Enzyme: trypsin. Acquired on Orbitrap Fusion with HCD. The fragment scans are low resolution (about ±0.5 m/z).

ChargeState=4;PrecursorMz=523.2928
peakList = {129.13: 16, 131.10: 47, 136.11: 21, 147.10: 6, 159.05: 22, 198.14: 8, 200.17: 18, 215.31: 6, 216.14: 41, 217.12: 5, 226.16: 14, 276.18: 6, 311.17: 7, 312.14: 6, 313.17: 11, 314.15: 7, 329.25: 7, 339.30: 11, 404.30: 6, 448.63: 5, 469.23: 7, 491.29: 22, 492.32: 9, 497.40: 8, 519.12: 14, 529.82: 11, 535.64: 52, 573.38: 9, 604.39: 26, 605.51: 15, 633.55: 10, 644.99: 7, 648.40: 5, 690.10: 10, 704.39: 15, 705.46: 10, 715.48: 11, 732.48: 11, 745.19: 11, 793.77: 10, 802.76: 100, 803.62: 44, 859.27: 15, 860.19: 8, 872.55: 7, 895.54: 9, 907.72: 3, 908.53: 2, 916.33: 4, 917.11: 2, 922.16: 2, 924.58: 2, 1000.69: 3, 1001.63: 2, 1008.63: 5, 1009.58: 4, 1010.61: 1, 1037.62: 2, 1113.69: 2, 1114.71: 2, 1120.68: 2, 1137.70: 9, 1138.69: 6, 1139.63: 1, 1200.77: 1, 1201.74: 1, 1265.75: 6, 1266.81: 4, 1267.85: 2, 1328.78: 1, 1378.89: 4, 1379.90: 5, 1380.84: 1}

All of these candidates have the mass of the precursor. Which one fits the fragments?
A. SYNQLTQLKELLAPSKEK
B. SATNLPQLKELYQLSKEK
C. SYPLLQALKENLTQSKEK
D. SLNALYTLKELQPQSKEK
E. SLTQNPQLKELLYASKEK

B = SATNLPQLKELYQLSKEK. Matches (b and y ions) = 9 for A, 25 for B, 8 for C, 8 for D and 11 for E.

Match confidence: secure
Explained peaks: y1 = 147.10, y2 = 276.18, y3 = 404.30, y4 = 491.29, y5 = 604.39, y6 = 732.48, y7 = 895.54, y8 = 1008.63, y9 = 1137.70, y10 = 1265.75, y10²⁺ = 633.55, y11 = 1378.89, y11²⁺ = 690.10, y13²⁺ = 802.76, y13³⁺ = 535.64, y14²⁺ = 859.27, y14³⁺ = 573.38, y15²⁺ = 916.33, y16³⁺ = 644.99, b2 = 159.05, y1-H2O = 129.13, y6-NH3 = 715.48, y12-H2O²⁺ = 745.19, b5-H2O = 469.23, a2 = 131.10, precursor-H2O⁴⁺ = 519.12, immonium Y = 136.11, y4 isotope = 492.32, y8 isotope = 1009.58, y9 isotope = 1138.69, y10 isotope = 1266.81